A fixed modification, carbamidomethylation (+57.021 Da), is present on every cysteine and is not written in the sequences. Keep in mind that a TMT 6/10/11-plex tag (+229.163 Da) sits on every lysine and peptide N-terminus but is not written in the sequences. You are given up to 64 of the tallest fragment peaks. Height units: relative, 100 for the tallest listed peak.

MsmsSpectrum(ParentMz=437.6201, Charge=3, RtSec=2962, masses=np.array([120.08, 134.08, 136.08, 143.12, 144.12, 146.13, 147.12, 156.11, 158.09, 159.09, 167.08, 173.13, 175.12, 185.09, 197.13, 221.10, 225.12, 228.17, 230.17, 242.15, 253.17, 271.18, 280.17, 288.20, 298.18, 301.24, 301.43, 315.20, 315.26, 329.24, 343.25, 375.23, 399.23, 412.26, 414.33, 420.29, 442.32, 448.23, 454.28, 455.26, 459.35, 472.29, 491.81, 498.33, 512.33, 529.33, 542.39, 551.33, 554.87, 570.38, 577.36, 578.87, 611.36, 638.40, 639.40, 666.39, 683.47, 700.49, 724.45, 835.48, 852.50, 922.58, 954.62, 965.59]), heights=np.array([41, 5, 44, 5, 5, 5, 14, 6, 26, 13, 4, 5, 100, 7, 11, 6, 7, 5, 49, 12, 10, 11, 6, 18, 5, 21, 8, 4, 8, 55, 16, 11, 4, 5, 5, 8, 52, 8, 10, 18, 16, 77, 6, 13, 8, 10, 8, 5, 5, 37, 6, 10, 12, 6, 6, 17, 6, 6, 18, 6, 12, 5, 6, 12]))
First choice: VQLLRPLSR [55%]; alternatively VLQLRPLSR [25%]; alternatively VQLLRPSLR [20%]
Precursor neutral mass: 1309.838 Da
What each peak is under the best match: 158.09 -> y1-NH3, 175.12 -> y1, 230.17 -> intact tag, 242.15 -> int(QL), 280.17 -> int(PLS-H2O), 298.18 -> int(PLS), 301.24 -> a1, 329.24 -> b1, 375.23 -> y3, 420.29 -> b5++, 454.28 -> y4-H2O, 455.26 -> y4-NH3, 472.29 -> y4, 491.81 -> y8++, 542.39 -> a3, 570.38 -> b3, 611.36 -> y5-NH3, 683.47 -> b4, 724.45 -> y6-NH3, 965.59 -> y8-NH3

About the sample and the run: Species sampled: Mus musculus. Sample details: run type: fraction series; material: hippocampus; time: 12 months of age; extract: RIPA-insoluble fraction (8 M urea, 2% SDS); tmt mix: wild type and N40K transgenic; fraction: 29. Protease for the digest: trypsin. Data were collected with HCD fragmentation on Q Exactive HF.